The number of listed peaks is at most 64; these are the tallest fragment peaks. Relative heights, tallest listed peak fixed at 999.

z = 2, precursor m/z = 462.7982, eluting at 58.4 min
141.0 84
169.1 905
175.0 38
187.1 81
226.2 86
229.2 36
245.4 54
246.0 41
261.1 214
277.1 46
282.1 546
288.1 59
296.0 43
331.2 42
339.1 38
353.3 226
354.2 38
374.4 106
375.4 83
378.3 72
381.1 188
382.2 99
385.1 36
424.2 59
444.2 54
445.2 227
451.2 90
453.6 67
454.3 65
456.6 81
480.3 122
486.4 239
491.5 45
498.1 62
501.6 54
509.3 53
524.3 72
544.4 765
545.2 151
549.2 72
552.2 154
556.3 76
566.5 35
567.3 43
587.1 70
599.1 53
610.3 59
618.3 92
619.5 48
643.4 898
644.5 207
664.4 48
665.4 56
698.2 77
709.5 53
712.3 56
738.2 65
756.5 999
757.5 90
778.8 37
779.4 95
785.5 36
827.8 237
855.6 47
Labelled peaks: y2 at 261.1 | y3 at 374.4 | y4 at 445.2 | y5 at 544.4 | y6 at 643.4 | y7 at 756.5 | b2 at 169.1 | b3 at 282.1 | b4 at 381.1 | b5 at 480.3 | b7 at 664.4 | a2 at 141.0 | y6 M+1 at 644.5 | y7 M+1 at 757.5
Peptide: PAIVVALNK
How sure: high, 99%
Lower-ranked matches: none
Modifications: none
Backbone bonds with an ion: 6 of 8
Observed mass: 923.582 Da
Cleavage: one end was not made by the enzyme
Order not fixed by the main ion series: P1-A2, N8-K9

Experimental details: Sample origin: Cutibacterium granulosum DSM 20700. The digesting enzyme was trypsin. These are CID spectra acquired on Orbitrap Fusion Lumos. Low-resolution MS/MS; allow 0.5 m/z on fragment masses.